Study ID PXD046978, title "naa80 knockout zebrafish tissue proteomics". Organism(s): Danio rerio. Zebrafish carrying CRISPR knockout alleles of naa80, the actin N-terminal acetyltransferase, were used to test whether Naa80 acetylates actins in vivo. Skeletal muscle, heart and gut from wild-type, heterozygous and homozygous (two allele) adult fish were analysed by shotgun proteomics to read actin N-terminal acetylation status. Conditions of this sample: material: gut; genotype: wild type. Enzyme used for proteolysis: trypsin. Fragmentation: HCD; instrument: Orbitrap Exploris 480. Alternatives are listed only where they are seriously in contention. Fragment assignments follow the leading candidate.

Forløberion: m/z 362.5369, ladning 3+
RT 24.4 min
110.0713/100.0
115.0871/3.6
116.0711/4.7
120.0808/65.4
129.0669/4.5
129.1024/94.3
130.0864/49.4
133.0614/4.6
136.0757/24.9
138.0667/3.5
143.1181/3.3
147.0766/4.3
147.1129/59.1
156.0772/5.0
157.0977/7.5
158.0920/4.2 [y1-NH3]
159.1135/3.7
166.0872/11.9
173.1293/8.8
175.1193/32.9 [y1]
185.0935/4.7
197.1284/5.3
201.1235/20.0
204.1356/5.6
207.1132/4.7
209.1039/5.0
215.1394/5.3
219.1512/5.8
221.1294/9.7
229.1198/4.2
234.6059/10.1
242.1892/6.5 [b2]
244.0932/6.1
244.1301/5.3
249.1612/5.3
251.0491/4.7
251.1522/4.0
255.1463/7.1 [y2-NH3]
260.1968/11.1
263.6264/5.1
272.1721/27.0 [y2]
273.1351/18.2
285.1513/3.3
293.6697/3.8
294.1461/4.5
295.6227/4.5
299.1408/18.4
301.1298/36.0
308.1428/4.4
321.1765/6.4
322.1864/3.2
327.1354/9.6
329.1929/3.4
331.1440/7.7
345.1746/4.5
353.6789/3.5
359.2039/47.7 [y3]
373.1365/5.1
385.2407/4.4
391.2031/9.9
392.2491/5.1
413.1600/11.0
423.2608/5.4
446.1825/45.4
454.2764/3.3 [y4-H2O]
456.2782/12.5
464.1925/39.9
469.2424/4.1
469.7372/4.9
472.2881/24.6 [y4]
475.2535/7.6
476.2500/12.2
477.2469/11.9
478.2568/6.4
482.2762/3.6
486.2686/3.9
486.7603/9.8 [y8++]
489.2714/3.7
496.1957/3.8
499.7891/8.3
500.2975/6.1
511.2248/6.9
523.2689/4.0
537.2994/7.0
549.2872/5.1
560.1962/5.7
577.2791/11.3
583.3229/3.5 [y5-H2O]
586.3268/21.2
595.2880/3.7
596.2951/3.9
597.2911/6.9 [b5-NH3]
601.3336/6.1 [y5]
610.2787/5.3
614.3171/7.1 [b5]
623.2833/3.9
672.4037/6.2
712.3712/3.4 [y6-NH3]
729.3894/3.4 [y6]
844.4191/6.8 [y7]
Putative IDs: {"LKDQELSPR": "confident, 99%"}
Modifications: none; Formula: C46H80N14O16; Calculated monoisotopic mass: 1084.5877 Da; Matched intensity: 17%; Cleavages seen: 8 of 8; Measured neutral mass: 1084.589 Da; Specificity: one end was not made by the enzyme; Order not fixed by the main ion series: none